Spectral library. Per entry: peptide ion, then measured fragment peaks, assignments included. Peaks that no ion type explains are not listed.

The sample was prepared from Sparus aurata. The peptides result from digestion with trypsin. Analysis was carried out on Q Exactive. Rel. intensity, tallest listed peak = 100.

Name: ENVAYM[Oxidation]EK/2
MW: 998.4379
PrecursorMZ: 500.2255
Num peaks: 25
72.08 100 immonium V
84.04 40 immonium E-H2O
84.08 13 immonium K-NH3
102.05 28 a1
129.10 14 y1-H2O
136.07 13 immonium Y
143.12 7 internal-VA-CO
147.11 15 y1
171.11 7 internal-VA
216.10 9 a2
226.08 47 b2-H2O
235.11 6 internal-AY
244.09 45 b2
258.14 12 y2-H2O
276.15 17 y2
277.08 6 internal-M[Oxidation]E
325.15 29 b3-H2O
359.19 18 y3-CH4SO
423.19 31 y3
522.25 25 y4-CH4SO
586.25 51 y4
593.29 28 y5-CH4SO
657.29 50 y5
692.35 12 y6-CH4SO
756.35 13 y6
Match probability: 99%